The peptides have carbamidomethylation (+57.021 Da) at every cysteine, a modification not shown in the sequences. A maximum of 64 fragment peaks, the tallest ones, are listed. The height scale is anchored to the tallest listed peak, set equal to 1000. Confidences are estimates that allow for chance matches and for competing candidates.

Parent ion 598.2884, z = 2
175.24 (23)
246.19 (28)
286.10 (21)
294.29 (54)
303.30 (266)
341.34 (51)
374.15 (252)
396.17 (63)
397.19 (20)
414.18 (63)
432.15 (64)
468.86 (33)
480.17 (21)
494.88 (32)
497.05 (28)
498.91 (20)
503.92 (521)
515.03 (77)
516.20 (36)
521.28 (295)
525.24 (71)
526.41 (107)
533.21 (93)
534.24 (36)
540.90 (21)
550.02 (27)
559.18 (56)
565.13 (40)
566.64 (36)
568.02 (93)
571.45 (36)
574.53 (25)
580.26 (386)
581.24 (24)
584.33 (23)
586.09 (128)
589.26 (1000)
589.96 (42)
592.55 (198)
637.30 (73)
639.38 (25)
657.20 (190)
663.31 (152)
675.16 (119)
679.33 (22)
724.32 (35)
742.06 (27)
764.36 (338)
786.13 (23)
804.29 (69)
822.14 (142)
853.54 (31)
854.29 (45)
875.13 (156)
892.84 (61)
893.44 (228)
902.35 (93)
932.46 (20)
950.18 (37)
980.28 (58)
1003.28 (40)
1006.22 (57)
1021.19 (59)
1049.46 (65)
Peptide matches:
1) GASSETAAFAGAR - 99%
PTMs: none | Chemical formula: C49H78N16O19 | Monoisotopic mass: 1194.5629 Da | Share of listed intensity explained: 57% | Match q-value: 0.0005 | Residues whose order the peaks leave open: G1-E5, A10-G11
Peak assignments:
175.24 → y1
246.19 → y2
374.15 → y4
521.28 → y5
592.55 → y6
663.31 → y7
764.36 → y8
432.15 → b5
533.21 → b6
675.16 → b8
822.14 → b9
1049.46 → y11-H2O
414.18 → b5-H2O
586.09 → b7-H2O
657.20 → b8-H2O
804.29 → b9-H2O
932.46 → b11-H2O
303.30 → y3 or b4
893.44 → y9 or b10
589.26 → p-H2O^2

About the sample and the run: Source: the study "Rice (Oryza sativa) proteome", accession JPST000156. This sample is of Oryza sativa origin. Recorded for this sample: material: undifferentiated cultured cells; extract: tryptic digest; fraction: SCX fraction 2. The proteins had been digested by trypsin. Spectrometer: LTQ Orbitrap. The fragment scans are low resolution (about ±0.5 m/z).